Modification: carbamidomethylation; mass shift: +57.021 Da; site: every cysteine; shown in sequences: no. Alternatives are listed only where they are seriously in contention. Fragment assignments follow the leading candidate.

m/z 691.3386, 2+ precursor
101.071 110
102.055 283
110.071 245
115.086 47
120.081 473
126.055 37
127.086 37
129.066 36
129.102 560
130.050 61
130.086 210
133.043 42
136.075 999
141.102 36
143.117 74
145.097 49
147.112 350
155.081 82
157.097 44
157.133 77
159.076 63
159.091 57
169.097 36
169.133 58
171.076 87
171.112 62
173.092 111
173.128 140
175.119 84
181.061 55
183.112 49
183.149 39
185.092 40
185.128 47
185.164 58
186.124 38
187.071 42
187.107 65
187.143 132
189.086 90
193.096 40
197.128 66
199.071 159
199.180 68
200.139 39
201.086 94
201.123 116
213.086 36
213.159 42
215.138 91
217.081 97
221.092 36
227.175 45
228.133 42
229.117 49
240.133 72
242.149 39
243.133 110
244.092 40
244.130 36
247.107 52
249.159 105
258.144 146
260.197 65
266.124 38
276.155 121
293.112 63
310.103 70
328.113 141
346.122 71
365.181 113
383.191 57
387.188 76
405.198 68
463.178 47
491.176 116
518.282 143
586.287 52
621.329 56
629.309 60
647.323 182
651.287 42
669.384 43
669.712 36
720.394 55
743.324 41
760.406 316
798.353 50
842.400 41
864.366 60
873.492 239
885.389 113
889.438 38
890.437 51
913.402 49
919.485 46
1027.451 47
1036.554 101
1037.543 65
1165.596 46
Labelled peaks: y1 +K at 147.11, y2 +E at 276.16, y3 +Q[Deamidated] at 405.20, y4 +L at 518.28, y5 +Q[Deamidated] at 647.32, y6 +L at 760.41, y7 +L at 873.49, y8 +Y at 1036.55, y9 +E at 1165.60, b2 +ES at 217.08, b3 +E at 346.12, y1-H2O at 129.10, y1-NH3 at 130.09, y2-H2O at 258.14, y3-H2O at 387.19, y5-H2O at 629.31, b2-H2O at 199.07, b3-H2O at 328.11, b4-H2O at 491.18, a1 at 102.06, a2 at 189.09, int LL-CO at 199.18, int LQ[Deamidated]-CO at 215.14, int LL at 227.18, int LQ[Deamidated] at 243.13, int EY at 293.11, immonium Y at 136.08
Peptide call: ESEYLLQ[Deamidated]LQ[Deamidated]EK, 0.99
Modifications: deamidation on Q7 and deamidation on Q9 | Elemental formula: C61H96N12O24 | Precursor error: -2.5 ppm | Intensity explained: 50% | Bonds covered: 9 of 10 | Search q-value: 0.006 | Neutral mass: 1380.663 Da

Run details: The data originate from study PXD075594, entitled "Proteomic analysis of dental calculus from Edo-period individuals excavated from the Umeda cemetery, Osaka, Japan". Experimental condition: organism: Homo sapiens; material: dental calculus (archaeological). Cleaved with trypsin. Instrument: Q Exactive Plus (fragmentation by HCD).